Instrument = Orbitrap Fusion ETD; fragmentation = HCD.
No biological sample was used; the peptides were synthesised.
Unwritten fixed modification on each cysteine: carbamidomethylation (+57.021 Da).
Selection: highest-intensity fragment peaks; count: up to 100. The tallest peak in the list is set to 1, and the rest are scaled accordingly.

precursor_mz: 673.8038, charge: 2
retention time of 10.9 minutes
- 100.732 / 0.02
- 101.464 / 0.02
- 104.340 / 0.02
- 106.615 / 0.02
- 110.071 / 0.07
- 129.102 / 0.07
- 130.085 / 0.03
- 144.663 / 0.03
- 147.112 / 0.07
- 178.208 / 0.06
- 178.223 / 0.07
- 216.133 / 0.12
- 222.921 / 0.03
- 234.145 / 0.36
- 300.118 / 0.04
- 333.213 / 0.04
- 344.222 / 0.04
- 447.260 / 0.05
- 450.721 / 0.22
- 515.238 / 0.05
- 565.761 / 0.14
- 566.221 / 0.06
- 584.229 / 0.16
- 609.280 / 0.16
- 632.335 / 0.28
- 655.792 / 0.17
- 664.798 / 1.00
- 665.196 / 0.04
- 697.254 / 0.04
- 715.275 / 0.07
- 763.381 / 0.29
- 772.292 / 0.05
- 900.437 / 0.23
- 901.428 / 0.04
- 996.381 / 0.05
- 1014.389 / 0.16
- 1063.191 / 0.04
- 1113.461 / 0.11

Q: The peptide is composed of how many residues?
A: 12 residues.

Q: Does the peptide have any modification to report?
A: None to report.

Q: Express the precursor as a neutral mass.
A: 1345.593 Da; that is (m/z − 1.00728) times 2.

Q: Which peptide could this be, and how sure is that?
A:
- ESTEHMGQNVSK (prob. 0.99)

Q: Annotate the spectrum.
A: H immonium (110.071), y1-H2O (129.102), y1-NH3 (130.085), y1 (147.112), y2-H2O (216.133), y2 (234.145), b3-H2O (300.118), y3 (333.213), y4 (447.260), y8^2 (450.721), y9^2 (515.238), y10^2 (565.761), b5-H2O (566.221), b5 (584.229), y11^2 (609.280), y6 (632.335), precursor-H2O^2 (664.798), b6-H2O (697.254), b6 (715.275), y7 (763.381), b7 (772.292), y8 (900.437), y8 13C (901.428), b9-H2O (996.381), b9 (1014.389), b10 (1113.461)